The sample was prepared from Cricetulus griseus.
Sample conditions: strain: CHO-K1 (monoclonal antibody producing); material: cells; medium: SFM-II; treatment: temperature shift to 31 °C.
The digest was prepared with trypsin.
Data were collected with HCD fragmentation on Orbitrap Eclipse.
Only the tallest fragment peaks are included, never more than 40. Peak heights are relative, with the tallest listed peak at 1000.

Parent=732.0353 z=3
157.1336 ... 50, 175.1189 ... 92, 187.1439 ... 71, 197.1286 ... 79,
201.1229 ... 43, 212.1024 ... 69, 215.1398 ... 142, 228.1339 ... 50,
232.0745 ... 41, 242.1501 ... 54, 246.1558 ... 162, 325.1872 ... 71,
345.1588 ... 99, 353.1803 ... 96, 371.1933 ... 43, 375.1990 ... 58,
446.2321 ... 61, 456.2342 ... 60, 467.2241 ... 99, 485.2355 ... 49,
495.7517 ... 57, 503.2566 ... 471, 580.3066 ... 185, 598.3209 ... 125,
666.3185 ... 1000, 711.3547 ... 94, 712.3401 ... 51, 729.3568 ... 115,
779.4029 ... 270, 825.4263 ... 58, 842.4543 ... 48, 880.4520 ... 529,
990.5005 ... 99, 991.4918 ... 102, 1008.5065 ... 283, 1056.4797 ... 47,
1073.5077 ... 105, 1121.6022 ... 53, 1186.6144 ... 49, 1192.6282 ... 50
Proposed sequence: ELQNLMLC(cam)ALQTIYGAEAR
Est. probability: 99%
Alternative assignments: none
Theoretical neutral mass: 2193.0922 Da | Matched intensity: 92% | Cleavages seen: 16 of 18 | Measured neutral mass: 2193.084 Da | Cleavage: one end was not made by the enzyme | Order taken from the database: E1-Q3
Peaks accounted for:
157.1336 ... 50 (n/a), 175.1189 ... 92 (y1), 187.1439 ... 71 (n/a), 197.1286 ... 79 (n/a),
201.1229 ... 43 (n/a), 212.1024 ... 69 (n/a), 215.1398 ... 142 (a2), 228.1339 ... 50 (internal NL),
232.0745 ... 41 (internal C(cam)A), 242.1501 ... 54 (internal LQ), 246.1558 ... 162 (y2), 325.1872 ... 71 (n/a),
345.1588 ... 99 (internal LC(cam)A), 353.1803 ... 96 (b3-H2O), 371.1933 ... 43 (b3), 375.1990 ... 58 (y3),
446.2321 ... 61 (y4), 456.2342 ... 60 (n/a), 467.2241 ... 99 (b4-H2O), 485.2355 ... 49 (b4),
495.7517 ... 57 (y9-H2O++), 503.2566 ... 471 (y5), 580.3066 ... 185 (b5-H2O), 598.3209 ... 125 (b5),
666.3185 ... 1000 (y6), 711.3547 ... 94 (b6-H2O), 712.3401 ... 51 (b6-NH3), 729.3568 ... 115 (b6),
779.4029 ... 270 (y7), 825.4263 ... 58 (b7-NH3), 842.4543 ... 48 (b7), 880.4520 ... 529 (y8),
990.5005 ... 99 (y9-H2O), 991.4918 ... 102 (y9-NH3), 1008.5065 ... 283 (y9), 1056.4797 ... 47 (b9-NH3),
1073.5077 ... 105 (b9), 1121.6022 ... 53 (y10), 1186.6144 ... 49 (b10), 1192.6282 ... 50 (y11)